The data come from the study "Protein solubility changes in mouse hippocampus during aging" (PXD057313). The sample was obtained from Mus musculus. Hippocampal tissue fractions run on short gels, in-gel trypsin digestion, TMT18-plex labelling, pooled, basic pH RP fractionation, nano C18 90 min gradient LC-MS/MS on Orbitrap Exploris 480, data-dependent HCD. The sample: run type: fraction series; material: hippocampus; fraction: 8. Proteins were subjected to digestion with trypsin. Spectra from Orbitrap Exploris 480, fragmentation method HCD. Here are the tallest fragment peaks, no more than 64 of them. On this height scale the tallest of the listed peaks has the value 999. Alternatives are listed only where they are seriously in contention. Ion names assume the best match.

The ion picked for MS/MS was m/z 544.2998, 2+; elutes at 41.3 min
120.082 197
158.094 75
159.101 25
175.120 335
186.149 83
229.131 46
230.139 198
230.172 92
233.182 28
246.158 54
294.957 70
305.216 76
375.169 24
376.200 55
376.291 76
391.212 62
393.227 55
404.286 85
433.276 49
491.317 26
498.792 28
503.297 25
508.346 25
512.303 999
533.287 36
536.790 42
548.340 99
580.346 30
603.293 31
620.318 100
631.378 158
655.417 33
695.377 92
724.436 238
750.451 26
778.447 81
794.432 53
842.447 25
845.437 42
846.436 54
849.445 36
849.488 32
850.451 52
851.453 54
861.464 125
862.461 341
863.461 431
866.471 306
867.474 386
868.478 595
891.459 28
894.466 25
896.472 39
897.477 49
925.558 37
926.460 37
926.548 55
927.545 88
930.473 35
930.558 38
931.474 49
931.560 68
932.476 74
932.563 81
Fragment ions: immonium F (120.082); y1-17 (158.094); y1 (175.120); y2-17 (229.131); y2 (246.158); tag ion (305.216); y3-17 (376.200); a1 (376.291); y3 (393.227); b1 (404.286); b2 (491.317); prec-64(2+) (512.303); y5-64 (533.287); b3 (548.340); y6-64 (620.318); b4-64 (631.378); b4 (695.377); b5-64 (778.447); b5 (842.447); b6-64 (849.488)
Peptide call: (+304.21)-VSGM(+15.99)FAR (secure, 99%)
Calculated mass: 1086.5817 Da; Intensity explained: 39%; Observed mass: 1086.585 Da; Order not shown by the fragments: none